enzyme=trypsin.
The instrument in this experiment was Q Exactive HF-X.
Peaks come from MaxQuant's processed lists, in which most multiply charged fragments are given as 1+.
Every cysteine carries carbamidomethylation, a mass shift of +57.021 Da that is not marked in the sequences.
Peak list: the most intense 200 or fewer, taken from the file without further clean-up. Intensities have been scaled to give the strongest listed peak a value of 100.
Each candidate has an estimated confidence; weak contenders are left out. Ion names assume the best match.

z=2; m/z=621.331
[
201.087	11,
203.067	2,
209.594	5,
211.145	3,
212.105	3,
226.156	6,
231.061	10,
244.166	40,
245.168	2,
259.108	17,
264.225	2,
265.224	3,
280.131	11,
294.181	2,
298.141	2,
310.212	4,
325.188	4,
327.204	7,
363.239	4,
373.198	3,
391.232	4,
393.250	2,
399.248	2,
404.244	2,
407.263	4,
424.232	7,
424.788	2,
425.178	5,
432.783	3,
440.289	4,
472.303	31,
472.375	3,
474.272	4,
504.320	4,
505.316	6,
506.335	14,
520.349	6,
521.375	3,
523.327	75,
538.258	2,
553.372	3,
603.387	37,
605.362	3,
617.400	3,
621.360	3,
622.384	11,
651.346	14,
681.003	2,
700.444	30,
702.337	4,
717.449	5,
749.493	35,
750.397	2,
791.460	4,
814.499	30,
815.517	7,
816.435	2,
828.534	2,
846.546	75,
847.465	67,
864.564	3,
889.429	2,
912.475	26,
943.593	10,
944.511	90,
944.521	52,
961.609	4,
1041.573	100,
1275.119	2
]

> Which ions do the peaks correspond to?
m/z 244.166: y2 +PK
m/z 425.178: y3 +T(+79.97)
m/z 538.258: y4 +L
m/z 651.346: y5 +L
m/z 847.465: y7 +PV
m/z 424.232: y7++
m/z 944.521: y8 +P
m/z 1041.573: y9 +P
m/z 201.087: b2 +EA
m/z 298.141: b3 +P
m/z 226.156: y2-H2O
m/z 327.204: y3-H3PO4
m/z 440.289: y4-H3PO4
m/z 553.372: y5-H3PO4
m/z 749.493: y7-H3PO4
m/z 846.546: y8-H3PO4
m/z 943.593: y9-H3PO4
m/z 472.303: y9-H3PO4++
m/z 280.131: b3-H2O
m/z 294.181: int(PPV)
m/z 310.212: int(PVL)
m/z 391.232: int(PPPV)
m/z 407.263: int(PPVL)
m/z 504.320: int(PPPVL)
m/z 520.349: int(PPVLL)
m/z 617.400: int(PPPVLL)
m/z 245.168: y2 13C

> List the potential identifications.
EAPPPVLLT(+79.97)PK
Probability correct: 0.99
Other contenders: none close

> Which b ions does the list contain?
b2 and b3.

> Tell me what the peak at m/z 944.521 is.
For m/z 944.521, the assignment is y8: the last 8 residues (PPVLLTPK), charge 1+.